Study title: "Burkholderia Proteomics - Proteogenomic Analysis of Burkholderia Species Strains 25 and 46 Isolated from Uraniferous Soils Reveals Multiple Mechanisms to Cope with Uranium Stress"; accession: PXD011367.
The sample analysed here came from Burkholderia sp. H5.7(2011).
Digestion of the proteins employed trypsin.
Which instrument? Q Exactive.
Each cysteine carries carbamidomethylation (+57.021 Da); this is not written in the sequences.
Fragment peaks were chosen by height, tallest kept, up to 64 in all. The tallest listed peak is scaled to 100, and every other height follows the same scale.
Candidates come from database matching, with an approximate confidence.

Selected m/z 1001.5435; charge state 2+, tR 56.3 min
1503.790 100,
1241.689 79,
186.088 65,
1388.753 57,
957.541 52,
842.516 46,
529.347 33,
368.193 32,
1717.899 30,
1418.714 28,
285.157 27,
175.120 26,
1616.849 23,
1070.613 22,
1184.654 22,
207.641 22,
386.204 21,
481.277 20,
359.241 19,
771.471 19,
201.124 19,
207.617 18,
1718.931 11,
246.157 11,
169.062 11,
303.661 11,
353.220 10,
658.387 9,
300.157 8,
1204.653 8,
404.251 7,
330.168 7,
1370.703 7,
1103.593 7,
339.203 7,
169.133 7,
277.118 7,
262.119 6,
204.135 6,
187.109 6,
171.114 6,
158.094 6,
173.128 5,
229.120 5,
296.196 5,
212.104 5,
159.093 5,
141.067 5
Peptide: GQVTIDFGNLDALEGILAR - 99%
Monoisotopic mass: 2001.0531 Da
Neutral mass: 2001.072 Da
Residues the ladder does not order: G1-Q2, G15-I16
Fragment matches:
175.120	y1 +R
246.157	y2 +A
359.241	y3 +L
529.347	y5 +GI
658.387	y6 +E
771.471	y7 +L
842.516	y8 +A
957.541	y9 +D
1070.613	y10 +L
1184.654	y11 +N
1241.689	y12 +G
1388.753	y13 +F
1503.790	y14 +D
1616.849	y15 +I
1717.899	y16 +T
186.088	b2 +GQ
285.157	b3 +V
386.204	b4 +T
169.062	b2-NH3
368.193	b4-H2O
481.277	b5-H2O
158.094	a2
171.114	GI internal
173.128	VT-CO internal
201.124	VT internal
229.120	ID internal
300.157	LDA internal
330.168	TID internal